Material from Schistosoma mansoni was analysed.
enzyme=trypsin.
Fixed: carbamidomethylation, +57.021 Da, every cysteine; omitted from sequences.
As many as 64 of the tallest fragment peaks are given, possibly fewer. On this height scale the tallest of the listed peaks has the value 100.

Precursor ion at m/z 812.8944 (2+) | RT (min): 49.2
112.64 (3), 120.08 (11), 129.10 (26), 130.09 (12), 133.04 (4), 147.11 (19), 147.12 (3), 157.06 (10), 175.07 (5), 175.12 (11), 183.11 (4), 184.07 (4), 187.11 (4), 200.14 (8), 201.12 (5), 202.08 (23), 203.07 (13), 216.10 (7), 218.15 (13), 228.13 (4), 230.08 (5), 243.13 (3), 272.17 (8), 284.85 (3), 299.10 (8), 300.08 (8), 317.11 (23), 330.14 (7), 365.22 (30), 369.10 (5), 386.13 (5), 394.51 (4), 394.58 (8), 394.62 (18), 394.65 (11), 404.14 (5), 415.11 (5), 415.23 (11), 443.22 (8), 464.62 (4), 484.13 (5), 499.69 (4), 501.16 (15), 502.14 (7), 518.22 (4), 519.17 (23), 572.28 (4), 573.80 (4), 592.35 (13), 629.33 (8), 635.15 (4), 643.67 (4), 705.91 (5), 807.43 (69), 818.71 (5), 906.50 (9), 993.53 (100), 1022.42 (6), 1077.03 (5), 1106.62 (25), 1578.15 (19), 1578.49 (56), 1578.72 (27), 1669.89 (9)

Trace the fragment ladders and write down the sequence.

The 2+ precursor ion, m/z 812.8944, has neutral mass 1623.774 Da.

y series, C-terminal residue first, counted from water plus a proton (19.018):
y1 147.11: +128.09 = K
y2 218.15: +71.04 = A
y3 365.22: +147.07 = F
y5 592.35: +227.13 = perhaps A + R, or L/I + N, or Q + V (order unknown)
y7 807.43: +215.08 = perhaps N + T, or Q + S (order unknown)
y8 906.50: +99.07 = V
y9 993.53: +87.03 = S
y10 1106.62: +113.09 = L/I
End of the y ladder to MH+: 518.16 = a gap, left open

From the N-terminus, the b series, with one proton (1.007) as its origin:
b2 203.07: +202.06 = perhaps A + M, or D + S (order unknown)
b3 317.11: +114.04 = N
b4 404.14: +87.03 = S
b5 519.17: +115.03 = D

Sequence with mass gaps: (202.06 Da)NSDLSV(215.08 Da)(227.13 Da)FAK. L stands for leucine or isoleucine, which have the same mass.

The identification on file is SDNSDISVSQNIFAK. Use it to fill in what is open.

Gap 202.06 -> SD (202.059)
Gap 215.08 -> SQ (215.091)
Gap 227.13 -> NI (227.127)
Peptide mass: 1623.774 Da (calculated).

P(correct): 0.99
Marked peaks:
147.11: y1 +K
218.15: y2 +A
365.22: y3 +F
592.35: y5 +NI
807.43: y7 +SQ
906.50: y8 +V
993.53: y9 +S
1106.62: y10 +I
203.07: b2 +SD
317.11: b3 +N
404.14: b4 +S
519.17: b5 +D
129.10: y1-H2O
130.09: y1-NH3
200.14: y2-H2O
201.12: y2-NH3
299.10: b3-H2O
300.08: b3-NH3
386.13: b4-H2O
501.16: b5-H2O
502.14: b5-NH3
175.07: a2
184.07: int NS-H2O
187.11: int SV
202.08: int NS
216.10: int SQ
228.13: int NI
230.08: int DN
330.14: int SQN
443.22: int SQNI
120.08: imm F